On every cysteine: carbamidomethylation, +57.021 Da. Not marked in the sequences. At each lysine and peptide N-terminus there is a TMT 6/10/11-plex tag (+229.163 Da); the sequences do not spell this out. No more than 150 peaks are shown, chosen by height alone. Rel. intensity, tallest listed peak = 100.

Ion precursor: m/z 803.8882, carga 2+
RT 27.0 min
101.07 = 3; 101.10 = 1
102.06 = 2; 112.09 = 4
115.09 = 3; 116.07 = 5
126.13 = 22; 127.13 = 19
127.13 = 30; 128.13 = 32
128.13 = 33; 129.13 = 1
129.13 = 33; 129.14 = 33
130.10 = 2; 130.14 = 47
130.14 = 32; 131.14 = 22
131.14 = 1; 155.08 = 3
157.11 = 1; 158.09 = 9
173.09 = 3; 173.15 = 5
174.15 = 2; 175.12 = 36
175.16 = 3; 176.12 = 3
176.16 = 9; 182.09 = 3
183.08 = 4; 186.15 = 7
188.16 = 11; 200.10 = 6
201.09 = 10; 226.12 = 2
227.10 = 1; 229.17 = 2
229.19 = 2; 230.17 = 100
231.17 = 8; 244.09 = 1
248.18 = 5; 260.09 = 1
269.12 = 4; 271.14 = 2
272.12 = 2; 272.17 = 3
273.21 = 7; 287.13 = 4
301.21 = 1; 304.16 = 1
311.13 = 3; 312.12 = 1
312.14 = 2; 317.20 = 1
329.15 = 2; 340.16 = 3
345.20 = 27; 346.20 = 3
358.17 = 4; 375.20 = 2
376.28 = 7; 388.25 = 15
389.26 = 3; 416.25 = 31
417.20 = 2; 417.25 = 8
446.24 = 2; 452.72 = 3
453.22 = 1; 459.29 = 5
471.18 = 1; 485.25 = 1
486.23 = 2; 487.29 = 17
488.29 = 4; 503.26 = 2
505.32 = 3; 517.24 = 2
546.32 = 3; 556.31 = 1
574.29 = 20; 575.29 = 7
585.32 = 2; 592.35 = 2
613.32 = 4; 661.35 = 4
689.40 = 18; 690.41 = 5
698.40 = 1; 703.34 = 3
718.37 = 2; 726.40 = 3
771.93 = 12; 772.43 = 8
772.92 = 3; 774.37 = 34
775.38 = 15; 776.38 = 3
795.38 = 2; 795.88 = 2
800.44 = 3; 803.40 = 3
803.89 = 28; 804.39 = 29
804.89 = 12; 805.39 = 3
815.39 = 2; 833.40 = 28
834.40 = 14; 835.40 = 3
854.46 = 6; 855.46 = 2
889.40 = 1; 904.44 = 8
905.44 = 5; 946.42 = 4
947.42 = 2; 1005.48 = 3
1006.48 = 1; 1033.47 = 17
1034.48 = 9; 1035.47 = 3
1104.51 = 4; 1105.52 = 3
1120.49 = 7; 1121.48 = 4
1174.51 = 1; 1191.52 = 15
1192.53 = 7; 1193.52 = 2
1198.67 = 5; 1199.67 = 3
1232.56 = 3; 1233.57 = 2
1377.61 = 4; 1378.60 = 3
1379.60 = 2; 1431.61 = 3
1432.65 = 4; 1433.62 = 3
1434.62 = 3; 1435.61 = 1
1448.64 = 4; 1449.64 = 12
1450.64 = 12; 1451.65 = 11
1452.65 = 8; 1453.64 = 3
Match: WASSGDAEAQAER 99%
Mods: only the fixed ones
Elemental formula: C64[13C]4H104N19[15N]O25
Error: +2.0 ppm
Explained intensity: 76%
Bond coverage: 11 of 12
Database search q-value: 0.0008
Protein: Kelch-like protein 40 (Klhl40, Q9D783)
Location: 201-213
Species: Mus musculus
Order not shown by the fragments: none
Assignments:
230.17	cleaved tag
130.14	reporter
175.12	y1
774.37	y7
129.14	reporter
128.13	reporter
129.13	reporter
128.13	reporter
130.14	reporter
416.25	b1
127.13	reporter
804.39	p^2 M+1
803.89	p^2
833.40	b6
131.14	reporter
126.13	reporter
574.29	y5
127.13	reporter
487.29	b2
1033.47	b8
388.25	a1
1191.52	y12
775.38	y7 M+1
834.40	b6 M+1
804.89	p^2 M+2
201.09	AE internal
158.09	y1-NH3
1034.48	b8 M+1
904.44	b7
417.25	b1 M+1
231.17	cleaved tag M+1
1120.49	y11
1192.53	y12 M+1
575.29	y5 M+1
200.10	AQ internal
459.29	a2
905.44	b7 M+1
112.09	R-NH3 immonium
1104.51	b9
358.17	y3-NH3
661.35	b4
1432.65	b12
488.29	b2 M+1
183.08	AE-H2O internal
1121.48	y11 M+1
946.42	y9
287.13	y2-NH3
835.40	b6 M+2
389.26	a1 M+1
805.39	p^2 M+3
173.09	AE-CO internal
776.38	y7 M+2
1035.47	b8 M+2
1105.52	b9 M+1
311.13	EAQ-H2O internal
546.32	a3
101.07	Q immonium
176.12	y1 M+1
703.34	y6
1005.48	a8
1193.52	y12 M+2
102.06	E immonium
272.12	AEA internal
795.88	p-NH3^2 M+1
947.42	y9 M+1
375.20	y3
718.37	b5
271.14	AQA internal
815.39	b6-H2O
486.23	y4-NH3
503.26	y4
795.38	p-NH3^2
329.15	EAQ internal
889.40	y8
131.14	reporter
244.09	GDA internal
1006.48	a8 M+1
304.16	y2
1174.51	y12-NH3
157.11	y1-H2O
485.25	y4-H2O
556.31	b3-H2O
129.13	reporter
260.09	SGD internal

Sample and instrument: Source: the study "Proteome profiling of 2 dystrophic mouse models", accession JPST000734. The specimen is from Mus musculus. The sample: strain: C57BL/6 background; material: tibialis anterior muscle; health: mixed: healthy and Duchenne muscular dystrophy models; time: 80 weeks of age; multiplexed genotypes: wild type, mdx, mdx52 (3 mice each); fraction: IEF fraction 25. Enzymatic digestion was performed using trypsin. Mass spectrometer Q Exactive, fragmentation HCD.